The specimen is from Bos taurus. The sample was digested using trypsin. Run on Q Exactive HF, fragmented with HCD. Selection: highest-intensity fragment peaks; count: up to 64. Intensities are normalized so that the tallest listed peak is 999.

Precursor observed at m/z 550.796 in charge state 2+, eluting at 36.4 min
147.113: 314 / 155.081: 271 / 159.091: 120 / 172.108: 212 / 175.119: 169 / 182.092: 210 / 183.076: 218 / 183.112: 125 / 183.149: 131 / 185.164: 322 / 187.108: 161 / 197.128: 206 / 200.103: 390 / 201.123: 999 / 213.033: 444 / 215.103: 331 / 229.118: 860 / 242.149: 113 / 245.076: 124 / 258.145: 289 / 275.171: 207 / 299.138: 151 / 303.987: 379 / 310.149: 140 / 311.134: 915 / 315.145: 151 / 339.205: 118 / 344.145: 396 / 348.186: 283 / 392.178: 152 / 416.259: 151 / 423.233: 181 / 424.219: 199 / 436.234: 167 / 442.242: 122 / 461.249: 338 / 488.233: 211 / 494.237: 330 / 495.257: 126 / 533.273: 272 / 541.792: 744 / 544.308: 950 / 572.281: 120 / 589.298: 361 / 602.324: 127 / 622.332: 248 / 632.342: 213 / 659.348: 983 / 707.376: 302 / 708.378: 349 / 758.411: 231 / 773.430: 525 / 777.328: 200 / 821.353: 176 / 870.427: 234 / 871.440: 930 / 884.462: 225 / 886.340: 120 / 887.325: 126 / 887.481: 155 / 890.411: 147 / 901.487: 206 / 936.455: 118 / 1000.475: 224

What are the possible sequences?
QAQLAQWQK
Certainty: 0.99
Alternative assignments: none

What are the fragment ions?
y1: 147.113
imm. W: 159.091
a2: 172.108
b2-H2O: 182.092
b2-NH3: 183.076
b2: 200.103
y2-NH3: 258.145
y2: 275.171
b3-H2O: 310.149
b3-NH3: 311.134
b4-H2O: 423.233
b4-NH3: 424.219
y3: 461.249
b5-NH3: 495.257
p-H2O++: 541.792
y4-NH3: 572.281
b6-H2O: 622.332
y6: 773.430
y7-NH3: 884.462
y7: 901.487
Probably mixed in: VDEVGGEALGR (2+, m/z 551.28): y1 175.119, b2 215.103, b3 344.145, y4 416.259, y6 602.324, y7 659.348, y8 758.411